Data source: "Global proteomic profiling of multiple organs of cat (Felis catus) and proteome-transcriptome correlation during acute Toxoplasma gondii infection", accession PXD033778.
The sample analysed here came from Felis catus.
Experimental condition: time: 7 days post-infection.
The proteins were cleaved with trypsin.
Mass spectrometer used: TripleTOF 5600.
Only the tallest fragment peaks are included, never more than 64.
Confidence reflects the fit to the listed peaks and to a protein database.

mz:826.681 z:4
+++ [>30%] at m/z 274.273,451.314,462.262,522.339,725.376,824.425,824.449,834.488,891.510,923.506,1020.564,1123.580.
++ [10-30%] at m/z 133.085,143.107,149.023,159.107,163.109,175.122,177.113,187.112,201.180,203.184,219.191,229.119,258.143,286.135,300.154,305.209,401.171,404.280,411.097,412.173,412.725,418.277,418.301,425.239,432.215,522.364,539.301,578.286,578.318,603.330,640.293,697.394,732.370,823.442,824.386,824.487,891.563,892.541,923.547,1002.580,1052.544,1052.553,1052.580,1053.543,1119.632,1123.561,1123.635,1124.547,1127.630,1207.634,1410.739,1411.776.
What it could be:
* (itraq8)-SADFVVEAIGDDVGTLGFSVEGPSQAK(itraq8) | near certain
Mods: an iTRAQ 8-plex tag on the N-terminus and an iTRAQ 8-plex tag on K27; Chemical formula: C132[13C]14H231N35[15N]2O49; Theoretical neutral mass: 3302.7132 Da; Intensity explained: 39%; Cleavages seen: 13 of 26; Species: Felis catus
Peak labels: 725.376 is b4; 824.449 is b5; 1123.580 is b8; 451.314 is y1; 834.488 is y5; 923.506 is b6; 891.510 is y6; 1020.564 is y7; 522.364 is y2; 578.318 is b3; 1119.632 is y8; 300.154 is internal VEA; 1052.553 is b7; 258.143 is internal VGT; 1410.739 is y11